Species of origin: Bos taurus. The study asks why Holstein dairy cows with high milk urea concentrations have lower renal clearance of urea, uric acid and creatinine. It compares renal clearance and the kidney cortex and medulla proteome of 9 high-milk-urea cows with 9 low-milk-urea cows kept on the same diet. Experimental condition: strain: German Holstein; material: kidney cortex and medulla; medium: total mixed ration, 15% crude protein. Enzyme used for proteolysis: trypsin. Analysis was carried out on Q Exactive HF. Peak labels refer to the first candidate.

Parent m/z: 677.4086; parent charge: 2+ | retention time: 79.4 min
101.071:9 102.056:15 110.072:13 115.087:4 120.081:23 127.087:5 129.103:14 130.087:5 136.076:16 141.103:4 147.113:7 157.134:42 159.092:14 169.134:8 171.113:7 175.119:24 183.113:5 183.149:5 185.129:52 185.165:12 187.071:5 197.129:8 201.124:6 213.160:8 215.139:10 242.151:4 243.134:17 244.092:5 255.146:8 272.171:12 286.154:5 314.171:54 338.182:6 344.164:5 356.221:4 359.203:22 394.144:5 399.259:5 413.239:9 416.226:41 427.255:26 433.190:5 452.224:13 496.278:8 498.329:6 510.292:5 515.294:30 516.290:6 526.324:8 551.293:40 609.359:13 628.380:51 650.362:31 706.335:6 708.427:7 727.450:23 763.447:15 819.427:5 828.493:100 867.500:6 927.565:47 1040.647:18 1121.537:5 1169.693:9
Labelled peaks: 175.119 y1 +R, 272.171 y2 +P, 359.203 y3 +S, 416.226 y4 +G, 515.294 y5 +V, 628.380 y6 +L, 727.450 y7 +V, 828.493 y8 +T, 927.565 y9 +V, 1040.647 y10 +L, 1169.693 y11 +E, 185.129 b2 +AL, 314.171 b3 +E, 427.255 b4 +L, 526.324 b5 +V, 255.146 y2-NH3, 609.359 b6-H2O, 708.427 b7-H2O, 157.134 a2, 399.259 a4, 498.329 a5, 183.113 internal VT-H2O, 185.165 internal LV-CO, 201.124 internal VT, 213.160 internal LV, 215.139 internal LE-CO, 243.134 internal LE, 356.221 internal LEL, 102.056 imm E
Proposed sequence: ALELVTVLVGSPR
Confidence in the match: almost certain, 99%
Formula: C61H108N16O18; Error: -0.1 ppm; Explained intensity: 67%; Cleavages seen: 11 of 12; Measured neutral mass: 1352.803 Da; Order not shown by the fragments: A1-L2